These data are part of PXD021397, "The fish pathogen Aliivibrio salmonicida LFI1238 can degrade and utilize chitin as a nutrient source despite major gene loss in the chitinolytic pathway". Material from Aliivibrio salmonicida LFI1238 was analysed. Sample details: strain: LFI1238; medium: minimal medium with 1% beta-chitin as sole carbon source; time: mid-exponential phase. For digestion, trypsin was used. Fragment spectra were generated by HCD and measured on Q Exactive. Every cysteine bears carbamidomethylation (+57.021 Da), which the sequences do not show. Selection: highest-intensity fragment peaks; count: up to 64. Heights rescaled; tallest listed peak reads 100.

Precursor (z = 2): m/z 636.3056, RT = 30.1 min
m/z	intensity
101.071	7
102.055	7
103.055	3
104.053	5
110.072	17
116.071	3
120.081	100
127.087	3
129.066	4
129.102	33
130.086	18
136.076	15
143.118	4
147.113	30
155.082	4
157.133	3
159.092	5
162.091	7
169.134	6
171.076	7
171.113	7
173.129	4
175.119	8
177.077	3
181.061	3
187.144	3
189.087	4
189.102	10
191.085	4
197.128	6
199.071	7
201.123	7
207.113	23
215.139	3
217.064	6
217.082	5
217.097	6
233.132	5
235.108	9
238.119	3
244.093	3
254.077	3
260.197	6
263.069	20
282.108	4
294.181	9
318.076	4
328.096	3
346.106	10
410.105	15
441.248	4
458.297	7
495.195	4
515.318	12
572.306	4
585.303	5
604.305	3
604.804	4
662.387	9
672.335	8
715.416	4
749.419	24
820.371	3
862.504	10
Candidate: M(+15.99)DM(+15.99)ISFGPTIK
Posterior probability: 99%
Alternatives: none found
Error: +2.3 ppm | Protein match: Cytosol non-specific dipeptidase (VSAL_I0973, B6EIE7) | Protein positions: 443-453 | Organism: Aliivibrio salmonicida | Order not fixed by the main ion series: M1-D2, P8-T9
Annotation:
F immonium: 120.081
y_1-H2O: 129.102
y_1: 147.113
y_7: 749.419
int. SF-CO: 207.113
b_2: 263.069
y_1-NH3: 130.086
b_3: 410.105
y_5: 515.318
b_3-CH4SO: 346.106
y_8: 862.504
int. SF: 235.108
y_6: 662.387
b_2-CH4SO: 199.071
y_4: 458.297
int. IS: 201.123
y_2: 260.197
int. SF-H2O: 217.097
int. TI-H2O: 197.128
M immonium: 104.053
int. IS-CO: 173.129
int. GP: 155.082
precursor-CH4SO²⁺ 13C: 604.804
int. TI-CO: 187.144
int. TI: 215.139
precursor-CH4SO²⁺: 604.305
int. GP-CO: 127.087